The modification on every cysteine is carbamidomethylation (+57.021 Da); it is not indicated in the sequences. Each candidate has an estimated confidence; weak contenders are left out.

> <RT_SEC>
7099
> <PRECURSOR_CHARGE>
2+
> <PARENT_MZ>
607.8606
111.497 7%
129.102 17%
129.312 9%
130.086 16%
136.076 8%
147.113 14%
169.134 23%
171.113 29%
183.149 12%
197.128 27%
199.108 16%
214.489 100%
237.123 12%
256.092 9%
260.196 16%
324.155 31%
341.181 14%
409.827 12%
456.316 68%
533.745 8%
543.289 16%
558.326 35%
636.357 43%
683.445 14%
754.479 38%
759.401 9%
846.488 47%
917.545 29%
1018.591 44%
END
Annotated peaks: [(147.113, "y1"), (260.196, "y2"), (456.316, "y4"), (683.445, "y6"), (754.479, "y7"), (917.545, "y8"), (1018.591, "y9"), (558.326, "y10(2+)"), (197.128, "b2"), (759.401, "b7"), (129.102, "y1-18"), (130.086, "y1-17"), (169.134, "a2"), (171.113, "internal-PT-28"), (199.108, "internal-PT"), (136.076, "imm(Y)")]
Proposed sequence: VPTYANIPVLK (99%)
Mods: none; Chemical formula: C58H95N13O15; Precursor error: -0.3 ppm; Matched intensity: 56%; Bonds covered: 8 of 10; Order taken from the database: N6-I7, P8-V9

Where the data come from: Taxonomy: Nautilia sp. PV-1. Experimental condition: strain: PV-1; material: cells; genome: NZ_CP026530. Digest: trypsin. Instrument = Q Exactive HF.